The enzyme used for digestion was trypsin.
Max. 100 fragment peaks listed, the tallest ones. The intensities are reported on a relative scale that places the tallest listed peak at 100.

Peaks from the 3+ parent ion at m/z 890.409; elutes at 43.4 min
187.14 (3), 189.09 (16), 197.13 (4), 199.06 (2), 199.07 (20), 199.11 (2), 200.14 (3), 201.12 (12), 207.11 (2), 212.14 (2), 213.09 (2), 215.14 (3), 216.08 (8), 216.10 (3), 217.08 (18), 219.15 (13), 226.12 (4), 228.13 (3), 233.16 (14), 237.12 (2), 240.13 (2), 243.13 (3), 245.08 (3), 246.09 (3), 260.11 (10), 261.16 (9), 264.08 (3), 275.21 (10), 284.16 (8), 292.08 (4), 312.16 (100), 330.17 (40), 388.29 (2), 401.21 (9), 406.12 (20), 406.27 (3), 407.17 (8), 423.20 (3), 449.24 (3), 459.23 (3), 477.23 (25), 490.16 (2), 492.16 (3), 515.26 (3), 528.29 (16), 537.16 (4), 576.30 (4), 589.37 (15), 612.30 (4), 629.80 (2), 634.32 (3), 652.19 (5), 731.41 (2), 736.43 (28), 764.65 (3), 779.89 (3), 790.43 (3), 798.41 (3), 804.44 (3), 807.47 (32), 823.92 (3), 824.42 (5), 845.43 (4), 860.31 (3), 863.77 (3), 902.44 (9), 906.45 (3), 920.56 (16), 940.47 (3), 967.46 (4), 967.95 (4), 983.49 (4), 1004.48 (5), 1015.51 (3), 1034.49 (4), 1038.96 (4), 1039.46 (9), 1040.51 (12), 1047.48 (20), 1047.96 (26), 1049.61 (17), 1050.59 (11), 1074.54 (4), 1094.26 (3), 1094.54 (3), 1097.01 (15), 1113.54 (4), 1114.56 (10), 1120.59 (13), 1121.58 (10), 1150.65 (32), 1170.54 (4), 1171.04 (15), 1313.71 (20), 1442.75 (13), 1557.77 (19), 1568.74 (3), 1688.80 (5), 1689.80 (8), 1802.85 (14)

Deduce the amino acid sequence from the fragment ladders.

The neutral mass of the precursor (m/z 890.409, 3+) is 2668.205 Da.

From the C-terminus, the y series, with water plus one proton (19.018) as its origin:
y2 275.21: +256.19 = tentatively K + K
y3 388.29: +113.08 = L/I
y5 589.37: +201.08 = a mass that would fit N + S
y6 736.43: +147.06 = F
y7 807.47: +71.04 = A
y8 920.56: +113.09 = L/I
y9 1049.61: +129.05 = E
y10 1150.65: +101.04 = T
y11 1313.71: +163.06 = Y
y12 1442.75: +129.04 = E
y13 1557.77: +115.02 = D
y14 1688.80: +131.03 = M
y15 1802.85: +114.05 = N
Final y -> MH+: 866.36 = residues not identified by this step

From a start of one proton (1.007), the b ions read from the N-terminal end:
b2 217.08: +216.07 = a mass that would fit D + T, or E + S
b3 330.17: +113.09 = L/I
b4 477.23: +147.06 = F
b5 576.30: +99.07 = V

The complement of y 1802.85 lies 291.07 from b 576.30: a mass that would fit C(+57.02) + M

Together the steps give <gap 216.07>LFV<gap 291.07>NMDEYTELAF<gap 201.08>L<gap 256.19>, with each open stretch written as its mass. I and L are not distinguished.

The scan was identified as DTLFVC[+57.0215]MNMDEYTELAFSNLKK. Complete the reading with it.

216.07 Da is DT, whose residues add up to 216.075.
291.07 Da is C[+57.0215]M, whose residues add up to 291.071.
201.08 Da is SN, whose residues add up to 201.075.
256.19 Da is KK, whose residues add up to 256.190.
Peptide mass: 2668.222 Da (calculated).

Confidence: good, 90%
Ions assigned: {"275.21": "y2", "388.29": "y3", "589.37": "y5", "736.43": "y6", "807.47": "y7", "920.56": "y8", "1049.61": "y9", "1150.65": "y10", "1313.71": "y11", "1442.75": "y12", "1557.77": "y13", "1688.80": "y14", "1802.85": "y15", "967.46": "y16++", "1047.48": "y17++", "1097.01": "y18++", "1170.54": "y19++", "217.08": "b2", "330.17": "b3", "477.23": "b4", "576.30": "b5", "1038.96": "y17-NH3++", "199.07": "b2-H2O", "312.16": "b3-H2O", "459.23": "b4-H2O", "189.09": "a2", "449.24": "a4", "187.14": "int(TL-CO)", "197.13": "int(TL-H2O)", "200.14": "int(NL-CO)", "215.14": "int(TL)", "228.13": "int(NL)", "233.16": "int(LF-CO)", "243.13": "int(EL)", "245.08": "int(DE)", "246.09": "int(MN)", "260.11": "int(VC[+57.0215])", "261.16": "int(LF)", "264.08": "int(C[+57.0215]M-CO)", "292.08": "int(C[+57.0215]M)", "406.12": "int(C[+57.0215]MN)", "407.17": "int(FVC[+57.0215])", "490.16": "int(NMDE)", "492.16": "int(MNMD)", "537.16": "int(C[+57.0215]MNM)", "1039.46": "y17-NH3++ M+1", "1689.80": "y14 M+1"}